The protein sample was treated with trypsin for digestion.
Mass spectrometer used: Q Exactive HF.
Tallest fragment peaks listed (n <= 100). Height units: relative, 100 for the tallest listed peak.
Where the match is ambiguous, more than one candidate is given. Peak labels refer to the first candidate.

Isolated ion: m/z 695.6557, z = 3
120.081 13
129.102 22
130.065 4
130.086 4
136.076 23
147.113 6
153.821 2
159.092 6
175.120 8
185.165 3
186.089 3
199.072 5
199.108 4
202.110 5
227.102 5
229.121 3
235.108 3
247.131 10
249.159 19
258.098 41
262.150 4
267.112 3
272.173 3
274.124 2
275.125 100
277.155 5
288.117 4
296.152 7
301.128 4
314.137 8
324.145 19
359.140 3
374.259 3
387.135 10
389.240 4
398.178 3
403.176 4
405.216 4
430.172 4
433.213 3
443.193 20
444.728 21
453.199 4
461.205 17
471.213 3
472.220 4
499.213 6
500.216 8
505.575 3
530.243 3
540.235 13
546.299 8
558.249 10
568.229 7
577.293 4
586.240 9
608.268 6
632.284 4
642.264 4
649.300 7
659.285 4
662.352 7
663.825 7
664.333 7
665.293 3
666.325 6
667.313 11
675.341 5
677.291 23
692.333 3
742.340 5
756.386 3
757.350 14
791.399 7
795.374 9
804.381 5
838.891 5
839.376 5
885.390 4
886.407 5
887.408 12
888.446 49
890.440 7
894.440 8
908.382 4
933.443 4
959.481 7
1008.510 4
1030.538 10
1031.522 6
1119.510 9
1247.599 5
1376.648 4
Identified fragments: 147.113 = y1 +K | 389.240 = y3 +LE | 662.352 = y5 +C[Carbamidomethyl]I | 791.399 = y6 +E | 888.446 = y7 +P | 444.728 = y7^2+ | 959.481 = y8 +A | 1030.538 = y9 +A | 277.155 = b2 +YI | 405.216 = b3 +Q | 577.293 = b5 +AT | 692.333 = b6 +D | 839.376 = b7 +M[Oxidation] | 129.102 = y1-H2O | 130.086 = y1-NH3 | 908.382 = b8-H2O | 249.159 = a2 | 664.333 = a6 | 288.117 = int. ATD | 387.135 = int. PEC[Carbamidomethyl] | 500.216 = int. PEC[Carbamidomethyl]I | 742.340 = int. PEC[Carbamidomethyl]ILE | 136.076 = immonium Y
Interpretation: YIQATDM[Oxidation]SEAAPEC[Carbamidomethyl]ILEK (confident)
Molecular formula: C88H141N21O33S2
Precursor mass error: +0.5 ppm
Matched intensity: 30%
Bonds covered: 12 of 17